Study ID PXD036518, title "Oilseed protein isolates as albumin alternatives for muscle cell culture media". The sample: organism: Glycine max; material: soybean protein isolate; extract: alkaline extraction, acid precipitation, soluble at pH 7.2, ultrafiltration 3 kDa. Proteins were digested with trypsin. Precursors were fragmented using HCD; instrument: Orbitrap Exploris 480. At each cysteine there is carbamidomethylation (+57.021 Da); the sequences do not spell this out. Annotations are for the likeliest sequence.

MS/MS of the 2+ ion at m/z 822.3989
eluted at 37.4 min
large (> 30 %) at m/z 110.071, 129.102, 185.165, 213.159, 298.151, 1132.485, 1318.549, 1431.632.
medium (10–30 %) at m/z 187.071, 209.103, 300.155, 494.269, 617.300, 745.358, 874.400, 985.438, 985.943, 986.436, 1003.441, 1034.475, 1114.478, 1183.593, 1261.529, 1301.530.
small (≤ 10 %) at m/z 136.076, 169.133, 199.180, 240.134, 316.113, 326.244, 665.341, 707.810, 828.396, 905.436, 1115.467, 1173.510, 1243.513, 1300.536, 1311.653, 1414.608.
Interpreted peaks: 185.17 a2, 187.07 y2-H2O, 213.16 b2, 300.16 internal LGE, 316.11 y3-NH3, 326.24 b3, 617.30 y5, 707.81 y12-NH3++, 745.36 y6, 874.40 y7, 985.44 y8-H2O, 1003.44 y8, 1114.48 y9-H2O, 1115.47 y9-NH3, 1132.49 y9, 1183.59 b10, 1243.51 y10-H2O, 1261.53 y10, 1300.54 y11-H2O, 1301.53 y11-NH3, 1311.65 b11, 1318.55 y11, 1414.61 y12-NH3, 1431.63 y12
Assignment: VLLGEEEEQRQQEG
Posterior probability: 99%
Not ruled out: nothing close
Modifications: none
Elemental formula: C67H110N20O28
Monoisotopic mass: 1642.7798 Da
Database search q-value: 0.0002
Organism: Glycine max
Precursor neutral mass: 1642.783 Da
Specificity: one end was not made by the enzyme
Order not fixed by the main ion series: V1-L2, Q12-G14